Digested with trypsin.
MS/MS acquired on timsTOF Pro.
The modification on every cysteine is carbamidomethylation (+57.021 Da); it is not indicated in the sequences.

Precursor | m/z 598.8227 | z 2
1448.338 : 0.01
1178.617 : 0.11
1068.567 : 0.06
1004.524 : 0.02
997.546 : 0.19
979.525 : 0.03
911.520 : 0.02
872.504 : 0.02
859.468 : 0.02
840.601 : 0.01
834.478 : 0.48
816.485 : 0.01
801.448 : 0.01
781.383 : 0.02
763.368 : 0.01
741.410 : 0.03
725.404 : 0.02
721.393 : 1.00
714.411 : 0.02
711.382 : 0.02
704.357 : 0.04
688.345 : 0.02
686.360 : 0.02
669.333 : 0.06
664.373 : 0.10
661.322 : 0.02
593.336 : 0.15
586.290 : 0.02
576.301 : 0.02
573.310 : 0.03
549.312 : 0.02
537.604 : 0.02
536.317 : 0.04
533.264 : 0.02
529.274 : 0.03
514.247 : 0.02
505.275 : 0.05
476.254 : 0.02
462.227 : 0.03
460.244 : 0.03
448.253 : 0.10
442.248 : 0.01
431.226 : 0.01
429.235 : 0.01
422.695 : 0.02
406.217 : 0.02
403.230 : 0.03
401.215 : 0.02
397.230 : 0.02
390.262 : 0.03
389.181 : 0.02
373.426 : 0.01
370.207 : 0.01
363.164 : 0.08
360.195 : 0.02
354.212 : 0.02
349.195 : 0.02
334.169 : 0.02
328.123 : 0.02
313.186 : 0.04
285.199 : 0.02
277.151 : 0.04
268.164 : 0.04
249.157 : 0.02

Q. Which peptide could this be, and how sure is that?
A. GAAYLGAGFTIR (prob. 99%)

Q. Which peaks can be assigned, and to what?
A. y7 = 721.39, y8 = 834.48, y9 = 997.55, y5 = 593.34, a5 = 448.25, y6 = 664.37, b4 = 363.16, y10 = 1068.57, a6 = 505.28, internal-YL = 277.15, y4 = 536.32, y7-NH3 = 704.36, y9-H2O = 979.53, b5 = 476.25, b6 = 533.26, b7-H2O = 586.29, b11-H2O = 1004.52, y5-NH3 = 576.30, b8 = 661.32, internal-YL-CO = 249.16

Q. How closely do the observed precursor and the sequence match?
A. The m/z calculates to 598.8248, so the error is -3.4 ppm.

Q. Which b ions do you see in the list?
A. b4, b5, b6 and b8.

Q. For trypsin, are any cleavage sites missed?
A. None were missed.